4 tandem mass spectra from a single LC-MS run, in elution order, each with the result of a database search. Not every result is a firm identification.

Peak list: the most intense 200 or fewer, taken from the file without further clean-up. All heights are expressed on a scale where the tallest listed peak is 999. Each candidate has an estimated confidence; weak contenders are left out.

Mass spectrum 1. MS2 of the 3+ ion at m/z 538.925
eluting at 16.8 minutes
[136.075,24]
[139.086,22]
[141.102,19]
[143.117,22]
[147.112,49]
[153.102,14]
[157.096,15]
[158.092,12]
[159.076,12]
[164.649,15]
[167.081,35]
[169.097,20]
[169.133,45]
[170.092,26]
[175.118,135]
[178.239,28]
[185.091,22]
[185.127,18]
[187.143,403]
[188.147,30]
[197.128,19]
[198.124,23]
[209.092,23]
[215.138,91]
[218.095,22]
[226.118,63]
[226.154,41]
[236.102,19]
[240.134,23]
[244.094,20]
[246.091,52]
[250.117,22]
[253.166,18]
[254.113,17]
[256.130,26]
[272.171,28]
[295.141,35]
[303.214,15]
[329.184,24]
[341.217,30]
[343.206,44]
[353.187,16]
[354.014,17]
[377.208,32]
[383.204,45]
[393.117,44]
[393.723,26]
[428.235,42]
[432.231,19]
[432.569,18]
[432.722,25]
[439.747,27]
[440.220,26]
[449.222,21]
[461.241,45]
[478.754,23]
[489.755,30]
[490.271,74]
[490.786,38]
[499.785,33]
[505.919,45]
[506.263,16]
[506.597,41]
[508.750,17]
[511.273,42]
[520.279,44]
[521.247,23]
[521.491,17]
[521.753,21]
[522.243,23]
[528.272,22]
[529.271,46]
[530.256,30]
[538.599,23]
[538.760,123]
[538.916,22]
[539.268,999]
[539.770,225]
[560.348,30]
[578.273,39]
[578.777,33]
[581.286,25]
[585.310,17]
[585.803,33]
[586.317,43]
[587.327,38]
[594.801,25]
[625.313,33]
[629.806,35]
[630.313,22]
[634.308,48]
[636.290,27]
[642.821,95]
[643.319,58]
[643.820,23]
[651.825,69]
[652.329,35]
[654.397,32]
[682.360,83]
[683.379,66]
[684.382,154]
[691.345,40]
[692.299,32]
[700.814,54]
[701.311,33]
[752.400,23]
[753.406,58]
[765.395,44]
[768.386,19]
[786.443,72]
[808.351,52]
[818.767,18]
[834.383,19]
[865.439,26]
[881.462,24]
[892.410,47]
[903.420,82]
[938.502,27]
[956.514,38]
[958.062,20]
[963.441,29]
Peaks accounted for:
y1: 147.11
a2: 187.14
a2 isotope: 188.15
b2-H2O: 197.13
b2: 215.14
y2: 303.21
b3: 329.18
y6++: 393.72
y7-H3PO4++: 428.24
y8-H3PO4++: 478.75
precursor-H3PO4+++: 506.26
y4: 560.35
y9++: 578.27
y9++ isotope: 578.78
y10-H3PO4++: 594.80
y11-H3PO4++: 651.83
y11-H3PO4++ isotope: 652.33
y11-NH3++: 692.30
y11++: 700.81
y11++ isotope: 701.31
y6: 786.44
y8-H3PO4: 956.51
Match: TLNMTTS(+79.97)PEEKRK - 98%
Calculated monoisotopic mass: 1613.7484 Da
Intensity explained: 21%
Protein's organism: Mus musculus
Observed mass: 1613.753 Da

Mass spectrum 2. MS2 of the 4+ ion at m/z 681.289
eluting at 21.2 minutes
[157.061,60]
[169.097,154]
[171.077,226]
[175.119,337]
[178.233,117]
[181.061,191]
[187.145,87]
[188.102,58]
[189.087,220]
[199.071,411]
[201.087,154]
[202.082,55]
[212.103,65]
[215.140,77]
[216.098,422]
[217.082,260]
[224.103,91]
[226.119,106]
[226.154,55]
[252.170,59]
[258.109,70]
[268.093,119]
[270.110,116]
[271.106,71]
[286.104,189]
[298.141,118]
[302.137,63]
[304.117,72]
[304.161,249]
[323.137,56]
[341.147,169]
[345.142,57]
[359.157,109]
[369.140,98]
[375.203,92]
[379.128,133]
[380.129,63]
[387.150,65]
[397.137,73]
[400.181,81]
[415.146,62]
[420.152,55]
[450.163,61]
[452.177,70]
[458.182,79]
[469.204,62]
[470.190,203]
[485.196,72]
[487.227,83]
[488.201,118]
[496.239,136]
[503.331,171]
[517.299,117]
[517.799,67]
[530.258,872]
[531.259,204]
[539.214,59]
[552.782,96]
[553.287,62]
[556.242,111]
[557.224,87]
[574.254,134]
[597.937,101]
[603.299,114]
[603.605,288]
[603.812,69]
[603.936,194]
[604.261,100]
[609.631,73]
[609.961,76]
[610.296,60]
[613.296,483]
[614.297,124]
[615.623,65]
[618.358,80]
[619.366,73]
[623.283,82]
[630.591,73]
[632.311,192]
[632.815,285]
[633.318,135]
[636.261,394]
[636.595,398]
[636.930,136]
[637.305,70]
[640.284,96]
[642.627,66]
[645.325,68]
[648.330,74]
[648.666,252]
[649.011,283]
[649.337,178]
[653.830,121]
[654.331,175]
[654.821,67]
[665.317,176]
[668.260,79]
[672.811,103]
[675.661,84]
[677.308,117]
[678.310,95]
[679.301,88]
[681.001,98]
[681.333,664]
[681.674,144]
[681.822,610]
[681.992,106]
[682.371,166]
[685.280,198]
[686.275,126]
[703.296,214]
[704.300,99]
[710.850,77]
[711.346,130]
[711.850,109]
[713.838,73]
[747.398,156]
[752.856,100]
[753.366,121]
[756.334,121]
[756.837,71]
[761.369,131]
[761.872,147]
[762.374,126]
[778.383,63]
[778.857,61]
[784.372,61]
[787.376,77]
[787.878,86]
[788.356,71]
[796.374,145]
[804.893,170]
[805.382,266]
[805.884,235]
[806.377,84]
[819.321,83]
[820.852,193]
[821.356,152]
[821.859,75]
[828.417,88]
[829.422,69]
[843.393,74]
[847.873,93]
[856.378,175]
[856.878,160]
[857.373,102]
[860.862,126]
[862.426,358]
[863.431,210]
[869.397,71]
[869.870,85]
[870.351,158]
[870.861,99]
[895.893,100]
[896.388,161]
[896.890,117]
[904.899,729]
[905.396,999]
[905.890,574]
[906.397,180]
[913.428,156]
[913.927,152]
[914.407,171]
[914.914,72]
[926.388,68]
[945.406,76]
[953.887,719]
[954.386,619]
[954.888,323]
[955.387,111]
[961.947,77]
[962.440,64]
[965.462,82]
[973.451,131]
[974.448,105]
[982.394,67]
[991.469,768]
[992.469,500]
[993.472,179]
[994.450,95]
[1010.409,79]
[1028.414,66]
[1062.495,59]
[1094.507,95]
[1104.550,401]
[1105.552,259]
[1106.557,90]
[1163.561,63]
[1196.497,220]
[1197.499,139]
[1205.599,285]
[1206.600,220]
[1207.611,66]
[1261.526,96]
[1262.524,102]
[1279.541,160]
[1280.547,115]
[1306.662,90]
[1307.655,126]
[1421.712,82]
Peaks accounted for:
y1: 175.12
a2: 188.10
b2-NH3: 199.07
b2: 216.10
int PAE: 298.14
int TAE: 302.14
y2: 304.16
b3: 345.14
int EGTA: 359.16
int QEE-H2O: 369.14
int QEE: 387.15
b5-H2O: 485.20
y4: 530.26
y4 isotope: 531.26
b6-H2O: 556.24
b6-NH3: 557.22
b6: 574.25
y5-H3PO4: 613.30
y5-H3PO4 isotope: 614.30
y15+++: 636.26
y15+++ isotope: 636.60
y15+++ 2nd isotope: 636.93
b7-H2O: 685.28
b7: 703.30
b7 isotope: 704.30
y12-H3PO4++: 756.33
y12-H3PO4++ isotope: 756.84
y13-H3PO4++: 820.85
y13-H3PO4++ isotope: 821.36
y13-H3PO4++ 2nd isotope: 821.86
y7-H3PO4: 828.42
y7-H3PO4 isotope: 829.42
y14-H3PO4++: 856.38
y14-H3PO4++ isotope: 856.88
y14-H3PO4++ 2nd isotope: 857.37
y15-H3PO4++: 904.90
y15-H3PO4++ isotope: 905.40
y15-H3PO4++ 2nd isotope: 905.89
y15-H3PO4++ 3rd isotope: 906.40
b9: 913.43
y7: 926.39
y15++: 953.89
y15++ isotope: 954.39
y15++ 2nd isotope: 954.89
y15++ 3rd isotope: 955.39
Match: SQEGTAEIPAEC(+57.02)QEEHSKT(+79.97)PEER - 95%
Calculated monoisotopic mass: 2721.1225 Da
Intensity explained: 35%
Protein's organism: Mus musculus
Observed mass: 2721.127 Da
Further peaks fit a co-eluting peptide: ESSESTNTTIEDEDTKVR, 3+, precursor 680.98. Ions: b2 217.08, b3 304.12, y4 503.33, y5 618.36, y6 747.40, y7 862.43, y8 991.47, y9 1104.55, y10 1205.60

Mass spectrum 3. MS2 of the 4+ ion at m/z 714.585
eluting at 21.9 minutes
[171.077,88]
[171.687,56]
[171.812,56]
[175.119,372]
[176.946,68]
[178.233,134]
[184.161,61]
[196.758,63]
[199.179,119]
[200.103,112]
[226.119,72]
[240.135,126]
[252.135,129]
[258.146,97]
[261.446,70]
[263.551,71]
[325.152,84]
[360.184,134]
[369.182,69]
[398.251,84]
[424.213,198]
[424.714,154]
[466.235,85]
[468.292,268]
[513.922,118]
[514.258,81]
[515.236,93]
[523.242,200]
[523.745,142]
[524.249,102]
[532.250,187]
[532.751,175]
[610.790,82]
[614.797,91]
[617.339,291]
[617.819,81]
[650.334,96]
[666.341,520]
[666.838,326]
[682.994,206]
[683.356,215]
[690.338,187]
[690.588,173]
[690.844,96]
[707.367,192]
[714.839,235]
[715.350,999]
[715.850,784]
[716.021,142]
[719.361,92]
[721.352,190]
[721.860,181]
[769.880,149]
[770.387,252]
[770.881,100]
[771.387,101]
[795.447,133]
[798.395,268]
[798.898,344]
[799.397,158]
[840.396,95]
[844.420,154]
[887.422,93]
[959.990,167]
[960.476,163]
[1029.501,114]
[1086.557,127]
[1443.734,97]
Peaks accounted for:
y1: 175.12
int GPP: 252.14
y4-H2O++: 258.15
b6-H3PO4++: 360.18
b3: 398.25
b7-H3PO4++: 424.21
b7-H3PO4++ isotope: 424.71
b9-H3PO4++: 532.25
b9-H3PO4++ isotope: 532.75
y6-NH3: 690.34
y6: 707.37
b6-H3PO4: 719.36
y13++: 721.35
y14++: 769.88
y14++ isotope: 770.39
y14++ 2nd isotope: 770.88
y14++ 3rd isotope: 771.39
y15++: 798.40
y15++ isotope: 798.90
y15++ 2nd isotope: 799.40
y7: 844.42
y9: 1029.50
Match: RQLS(+79.97)HDQESVGPPSLDGQHSSKTER - 90%
Calculated monoisotopic mass: 2854.2995 Da
Intensity explained: 33%
Protein's organism: Mus musculus
Observed mass: 2854.311 Da

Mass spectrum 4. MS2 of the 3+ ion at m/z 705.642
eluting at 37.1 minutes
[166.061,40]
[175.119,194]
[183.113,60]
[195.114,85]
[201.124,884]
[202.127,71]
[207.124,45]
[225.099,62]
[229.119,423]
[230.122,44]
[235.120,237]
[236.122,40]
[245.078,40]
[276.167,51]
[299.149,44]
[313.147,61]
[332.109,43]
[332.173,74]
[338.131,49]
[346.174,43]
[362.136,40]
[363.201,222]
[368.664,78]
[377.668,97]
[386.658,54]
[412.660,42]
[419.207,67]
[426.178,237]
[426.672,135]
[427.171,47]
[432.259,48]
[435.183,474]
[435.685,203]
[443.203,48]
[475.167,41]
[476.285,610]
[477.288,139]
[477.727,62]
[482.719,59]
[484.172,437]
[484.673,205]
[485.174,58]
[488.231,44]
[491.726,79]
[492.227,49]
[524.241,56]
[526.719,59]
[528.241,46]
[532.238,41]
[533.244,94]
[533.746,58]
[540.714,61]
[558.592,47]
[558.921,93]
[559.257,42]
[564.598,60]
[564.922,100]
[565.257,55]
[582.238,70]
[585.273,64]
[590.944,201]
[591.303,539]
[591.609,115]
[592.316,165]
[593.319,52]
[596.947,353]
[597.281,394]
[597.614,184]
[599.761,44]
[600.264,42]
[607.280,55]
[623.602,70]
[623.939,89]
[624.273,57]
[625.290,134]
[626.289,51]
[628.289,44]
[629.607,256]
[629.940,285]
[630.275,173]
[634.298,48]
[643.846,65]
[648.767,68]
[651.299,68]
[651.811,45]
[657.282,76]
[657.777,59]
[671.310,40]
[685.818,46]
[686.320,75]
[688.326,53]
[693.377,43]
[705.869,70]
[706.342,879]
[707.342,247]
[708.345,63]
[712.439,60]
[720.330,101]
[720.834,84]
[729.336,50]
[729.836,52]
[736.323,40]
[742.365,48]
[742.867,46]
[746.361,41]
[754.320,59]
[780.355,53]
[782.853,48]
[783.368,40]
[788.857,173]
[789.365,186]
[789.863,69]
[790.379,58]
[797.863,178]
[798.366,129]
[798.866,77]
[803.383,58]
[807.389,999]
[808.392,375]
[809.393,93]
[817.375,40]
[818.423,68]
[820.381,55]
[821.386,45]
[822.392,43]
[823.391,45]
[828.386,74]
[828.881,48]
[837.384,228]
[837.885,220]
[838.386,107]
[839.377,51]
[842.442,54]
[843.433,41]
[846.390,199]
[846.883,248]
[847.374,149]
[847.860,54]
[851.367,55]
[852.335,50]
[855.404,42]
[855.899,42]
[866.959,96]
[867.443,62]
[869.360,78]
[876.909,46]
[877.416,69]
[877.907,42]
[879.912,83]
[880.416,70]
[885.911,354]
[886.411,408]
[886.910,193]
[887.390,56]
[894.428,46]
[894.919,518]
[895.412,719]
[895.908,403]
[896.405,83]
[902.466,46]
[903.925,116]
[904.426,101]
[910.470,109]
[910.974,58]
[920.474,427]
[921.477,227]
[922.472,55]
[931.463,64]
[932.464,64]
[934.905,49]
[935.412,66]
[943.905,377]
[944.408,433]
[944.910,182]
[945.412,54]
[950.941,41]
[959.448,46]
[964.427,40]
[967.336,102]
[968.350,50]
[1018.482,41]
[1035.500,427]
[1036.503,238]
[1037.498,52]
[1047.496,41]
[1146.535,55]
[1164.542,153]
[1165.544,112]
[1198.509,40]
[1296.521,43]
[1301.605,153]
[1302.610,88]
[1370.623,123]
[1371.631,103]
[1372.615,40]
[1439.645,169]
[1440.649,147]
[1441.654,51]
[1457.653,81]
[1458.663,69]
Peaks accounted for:
y1: 175.12
int PP: 195.11
a2: 201.12
a2 isotope: 202.13
int PH-CO: 207.12
int HS: 225.10
b2: 229.12
b2 isotope: 230.12
int PH: 235.12
int PH isotope: 236.12
int ED: 245.08
y2: 276.17
int TDD: 332.11
int PPH: 332.17
y3-NH3: 346.17
y3: 363.20
int PPHS: 419.21
y4: 476.29
y4 isotope: 477.29
b9-H3PO4++: 491.73
b9-H3PO4++ isotope: 492.23
b9++: 540.71
y16+++: 629.61
y16+++ isotope: 629.94
y16+++ 2nd isotope: 630.28
y11++: 651.30
y12-H3PO4++: 685.82
y12-H3PO4++ isotope: 686.32
y6-H2O: 688.33
y13-H3PO4++: 729.34
y13-H3PO4++ isotope: 729.84
y14-H3PO4++: 797.86
y14-H3PO4++ isotope: 798.37
y14-H3PO4++ 2nd isotope: 798.87
y7: 807.39
y7 isotope: 808.39
y7 2nd isotope: 809.39
y15-H3PO4++: 846.39
y16-H3PO4++: 894.92
y16-H3PO4++ isotope: 895.41
y16-H3PO4++ 2nd isotope: 895.91
y16-H3PO4++ 3rd isotope: 896.41
y8-H2O: 902.47
y8: 920.47
y8 isotope: 921.48
y8 2nd isotope: 922.47
y16-H2O++: 934.91
y16-H2O++ isotope: 935.41
y16++: 943.91
y16++ isotope: 944.41
y16++ 2nd isotope: 944.91
y16++ 3rd isotope: 945.41
y9-NH3: 1018.48
y9: 1035.50
y9 isotope: 1036.50
y9 2nd isotope: 1037.50
y10-H2O: 1146.54
y10: 1164.54
y10 isotope: 1165.54
y11: 1301.61
y11 isotope: 1302.61
y12-H3PO4: 1370.62
y12-H3PO4 isotope: 1371.63
y13-H3PO4: 1457.65
y13-H3PO4 isotope: 1458.66
Match: VEPPHSS(+79.97)HEDLTDDLSTR - 75%; else VEPPHS(+79.97)SHEDLTDDLSTR - 25%
These differ only in where the modification sits.
Protein's organism: Mus musculus
Observed mass: 2113.904 Da

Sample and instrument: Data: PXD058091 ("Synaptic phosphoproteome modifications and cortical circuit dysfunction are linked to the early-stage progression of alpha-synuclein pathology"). Source organism: Mus musculus. Sample details: strain: C57; material: sensorimotor cortex homogenate; treatment: monomeric alpha-synuclein (control); time: 3 months post-injection; extract: phosphopeptide enrichment (PolyMAC). The protein sample was treated with trypsin for digestion. These are HCD spectra acquired on Orbitrap Fusion Lumos.